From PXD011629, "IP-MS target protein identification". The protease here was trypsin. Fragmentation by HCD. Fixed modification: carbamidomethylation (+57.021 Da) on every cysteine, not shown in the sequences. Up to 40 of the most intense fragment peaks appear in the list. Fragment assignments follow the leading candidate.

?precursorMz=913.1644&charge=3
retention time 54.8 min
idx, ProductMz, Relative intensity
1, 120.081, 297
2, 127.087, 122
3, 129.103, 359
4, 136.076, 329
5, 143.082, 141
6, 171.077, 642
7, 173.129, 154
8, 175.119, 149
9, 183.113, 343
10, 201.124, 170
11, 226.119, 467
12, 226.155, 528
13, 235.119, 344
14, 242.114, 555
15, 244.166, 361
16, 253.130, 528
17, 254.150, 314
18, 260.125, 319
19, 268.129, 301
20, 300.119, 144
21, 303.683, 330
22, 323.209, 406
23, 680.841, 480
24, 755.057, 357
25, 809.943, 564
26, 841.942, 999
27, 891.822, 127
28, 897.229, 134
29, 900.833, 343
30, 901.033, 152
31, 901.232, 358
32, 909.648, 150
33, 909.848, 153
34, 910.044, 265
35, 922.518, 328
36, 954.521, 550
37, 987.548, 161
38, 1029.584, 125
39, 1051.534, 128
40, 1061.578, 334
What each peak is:
y1 175.119
y3++ 235.119
y8 1051.534
y11++ 680.841
y14++ 841.942
y16++ 954.521
y18++ 1061.578
b2 201.124
y8-CH4SO 987.548
y14-CH4SO++ 809.943
y16-CH4SO++ 922.518
y18-CH4SO++ 1029.584
b2-H2O 183.113
b3-H2O 254.150
a2 173.129
a3 244.166
TAS-H2O internal 242.114
TAS internal 260.125
PKP internal 323.209
imm(Y) 136.076
Putative peptide: VTASSGITIPKPPKPPDKPLM[+15.9949]PYMR (0.60); VTASSGITIPKPPKPPDKPLMPYM[+15.9949]R (0.25)
The site of the modification is ambiguous.
Protein: SWI/SNF-related matrix-associated actin-dependent regulator of chromatin subfamily E member 1 (SMARCE1, Q969G3)
Residues: 51-75
Organism: Homo sapiens
Precursor neutral mass: 2736.471 Da